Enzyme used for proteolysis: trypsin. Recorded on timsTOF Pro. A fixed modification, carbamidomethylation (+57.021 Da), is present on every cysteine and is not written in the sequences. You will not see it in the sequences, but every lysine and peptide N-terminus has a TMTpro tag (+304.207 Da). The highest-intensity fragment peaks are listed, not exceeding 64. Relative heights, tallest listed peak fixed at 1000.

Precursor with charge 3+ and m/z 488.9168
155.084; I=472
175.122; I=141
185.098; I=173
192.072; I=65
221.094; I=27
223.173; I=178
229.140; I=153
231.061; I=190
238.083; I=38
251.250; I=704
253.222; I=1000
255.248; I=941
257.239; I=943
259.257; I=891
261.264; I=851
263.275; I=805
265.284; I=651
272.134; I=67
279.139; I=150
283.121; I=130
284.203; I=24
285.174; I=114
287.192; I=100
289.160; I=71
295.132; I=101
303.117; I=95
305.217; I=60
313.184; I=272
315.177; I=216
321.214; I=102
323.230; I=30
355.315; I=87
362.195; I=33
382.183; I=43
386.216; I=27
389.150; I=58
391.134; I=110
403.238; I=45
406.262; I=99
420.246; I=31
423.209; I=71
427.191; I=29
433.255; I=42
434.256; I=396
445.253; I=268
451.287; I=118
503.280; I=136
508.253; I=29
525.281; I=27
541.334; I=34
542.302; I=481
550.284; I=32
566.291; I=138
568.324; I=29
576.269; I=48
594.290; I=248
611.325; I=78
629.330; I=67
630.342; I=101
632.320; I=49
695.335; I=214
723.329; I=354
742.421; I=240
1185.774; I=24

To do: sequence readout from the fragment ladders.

In neutral form, the 3+ precursor at m/z 488.9168 has a mass of 1463.729 Da.

y series, C-terminal residue first, counted from water plus a proton (19.018):
y1 175.122: +156.104 = R
y2 289.160: +114.038 = N
y 445.253: +156.093 = a gap that may be R, or G + V (this step gives no order)
y 542.302: +97.049 = P
y 629.330: +87.028 = S
y 742.421: +113.091 = L/I
How far from the last y ion to MH+? 722.31 = unidentified residues

b ions: N-terminus first, starting mass one proton (1.007):
b1 434.256: +433.249 = E with the terminal +304.21
b2 594.290: +160.034 = C(+57.02)
b3 723.329: +129.039 = E

The steps fix ECELSP(156.093 Da)NR, where a mass stands for residues that they leave open. L = Leu or Ile.

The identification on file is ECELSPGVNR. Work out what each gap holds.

156.093 = GV (calculated 156.090)
Whole peptide: calculated 1463.736 Da, measured 1463.729.

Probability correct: 99%
Fragment assignments: 175.122 (y1), 289.160 (y2), 445.253 (y4), 542.302 (y5), 629.330 (y6), 315.177 (y6^2+), 742.421 (y7), 434.256 (b1), 594.290 (b2), 723.329 (b3), 272.134 (y2-NH3), 525.281 (y5-NH3), 611.325 (y6-H2O), 576.269 (b2-H2O), 406.262 (a1), 566.291 (a2), 695.335 (a3), 305.217 (whole tag)